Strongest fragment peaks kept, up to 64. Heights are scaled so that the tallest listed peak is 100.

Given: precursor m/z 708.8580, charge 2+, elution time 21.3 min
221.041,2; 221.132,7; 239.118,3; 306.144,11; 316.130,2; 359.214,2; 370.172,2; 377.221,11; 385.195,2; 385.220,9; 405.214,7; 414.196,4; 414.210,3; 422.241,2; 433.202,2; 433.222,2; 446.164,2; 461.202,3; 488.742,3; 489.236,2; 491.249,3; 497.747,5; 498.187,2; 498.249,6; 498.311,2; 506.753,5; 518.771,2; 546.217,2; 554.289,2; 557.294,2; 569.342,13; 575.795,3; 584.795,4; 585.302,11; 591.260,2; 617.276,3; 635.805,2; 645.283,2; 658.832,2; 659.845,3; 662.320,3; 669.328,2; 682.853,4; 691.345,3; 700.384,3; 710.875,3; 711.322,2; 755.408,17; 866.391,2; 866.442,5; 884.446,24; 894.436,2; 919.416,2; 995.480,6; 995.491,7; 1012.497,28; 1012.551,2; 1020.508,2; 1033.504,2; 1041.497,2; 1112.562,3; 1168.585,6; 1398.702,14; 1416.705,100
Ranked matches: {"TFGVQEGEAITHK": "very high, 99%"}
Modified residues: none; Formula: C62H97N17O21; Monoisotopic mass: 1415.7045 Da; Precursor error: -2.1 ppm; Explained intensity: 70%; Cleavages seen: 9 of 12; Source protein: Protein translocase subunit SecA (secA, B8H392); Protein's organism: Caulobacter vibrioides; Observed mass: 1415.701 Da
Annotation: 221.132 a2 | 306.144 b3 | 377.221 a4 | 385.220 y3 | 405.214 b4 | 414.196 int. GVQE | 497.747 y9-H2O²⁺ | 498.249 y9-NH3²⁺ | 498.311 y4 | 506.753 y9²⁺ | 569.342 y5 | 575.795 y11-H2O²⁺ | 584.795 y11²⁺ | 635.805 b12²⁺ | 645.283 b6-NH3 | 662.320 b6 | 755.408 y7 | 866.442 y8-H2O | 884.446 y8 | 919.416 b9 | 995.480 y9-NH3 | 1012.497 y9 | 1168.585 y11 | 1416.705 precursor

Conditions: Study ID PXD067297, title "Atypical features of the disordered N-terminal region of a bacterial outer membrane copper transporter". The sample under study is from Caulobacter vibrioides NA1000. Sample conditions: strain: NA1000; medium: PYE. Protease for the digest: trypsin. Data were collected on timsTOF Pro.